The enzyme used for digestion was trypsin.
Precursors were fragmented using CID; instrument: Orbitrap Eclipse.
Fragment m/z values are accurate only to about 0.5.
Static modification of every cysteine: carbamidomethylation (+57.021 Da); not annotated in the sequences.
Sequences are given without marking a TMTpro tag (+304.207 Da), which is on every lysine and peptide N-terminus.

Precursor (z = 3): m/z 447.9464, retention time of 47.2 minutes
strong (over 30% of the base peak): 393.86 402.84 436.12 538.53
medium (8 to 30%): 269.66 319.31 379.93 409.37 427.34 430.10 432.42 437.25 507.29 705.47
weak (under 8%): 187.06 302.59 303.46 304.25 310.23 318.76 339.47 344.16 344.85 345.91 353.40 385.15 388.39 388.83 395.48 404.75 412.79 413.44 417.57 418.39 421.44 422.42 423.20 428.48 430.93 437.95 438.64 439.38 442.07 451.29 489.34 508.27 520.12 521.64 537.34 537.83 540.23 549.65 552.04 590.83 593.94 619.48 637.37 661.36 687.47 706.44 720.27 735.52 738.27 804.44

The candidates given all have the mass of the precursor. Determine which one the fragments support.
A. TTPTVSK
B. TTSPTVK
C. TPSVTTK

Answer: A
Matched b and y ions stand at 10 for A, 4 for B and 3 for C.

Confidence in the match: 98%
Annotated peaks: {"269.66": "y2²⁺", "319.31": "y3²⁺", "353.40": "b4²⁺", "393.86": "b5-H2O²⁺", "402.84": "b5²⁺", "409.37": "y5-H2O²⁺", "418.39": "y5²⁺", "442.07": "precursor-H2O³⁺", "489.34": "b2-H2O", "507.29": "b2", "508.27": "b2 isotope", "538.53": "y2", "637.37": "y3", "687.47": "b4-H2O", "705.47": "b4", "706.44": "b4 isotope", "804.44": "b5"}